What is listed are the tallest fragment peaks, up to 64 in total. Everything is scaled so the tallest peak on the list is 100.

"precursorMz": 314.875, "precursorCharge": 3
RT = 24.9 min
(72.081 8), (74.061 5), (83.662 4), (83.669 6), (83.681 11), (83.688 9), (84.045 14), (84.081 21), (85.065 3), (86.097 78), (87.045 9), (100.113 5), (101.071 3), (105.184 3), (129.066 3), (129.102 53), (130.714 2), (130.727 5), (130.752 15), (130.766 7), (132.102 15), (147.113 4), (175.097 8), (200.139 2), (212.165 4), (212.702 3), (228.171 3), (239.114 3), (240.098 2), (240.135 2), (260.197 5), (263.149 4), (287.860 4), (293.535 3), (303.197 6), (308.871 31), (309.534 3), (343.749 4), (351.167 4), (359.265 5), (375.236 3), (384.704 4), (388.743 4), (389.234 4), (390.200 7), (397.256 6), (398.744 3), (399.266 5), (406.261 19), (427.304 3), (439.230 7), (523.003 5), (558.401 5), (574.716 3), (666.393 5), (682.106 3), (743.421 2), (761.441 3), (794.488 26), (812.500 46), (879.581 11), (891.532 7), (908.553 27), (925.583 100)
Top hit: QQKAKVKL
Match probability: 0.99
Formula: C42H79N13O11; Theoretical neutral mass: 941.6022 Da; Cleavages seen: 5 of 7; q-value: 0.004; Protein's organism: Homo sapiens; Residues the ladder does not order: A4-K5
Peak labels: 86.097 = Imm-L/I, 308.871 = p-18^3, 794.488 = b7-17, 84.081 = Imm-K-17, 406.261 = b7^2, 132.102 = y1, 84.045 = Imm-Q-17, 72.081 = Imm-V, 439.230 = b4-17, 397.256 = b7-18^2, 558.401 = y5, 399.266 = y7-17^2, 666.393 = b6-17, 260.197 = y2, 359.265 = y3, 343.749 = y6^2, 101.071 = a1, 427.304 = int(KAKV), 239.114 = b2-18, 240.098 = b2-17

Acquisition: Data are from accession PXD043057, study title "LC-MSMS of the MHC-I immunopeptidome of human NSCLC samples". Organism of origin: Homo sapiens. The sample: material: lung tumor tissue; clinical group: non-small cell lung carcinoma; extract: MHC class I immunoprecipitation (W6/32), eluted peptides. The peptides were not produced by a protease digestion step. Recorded on orbitrap.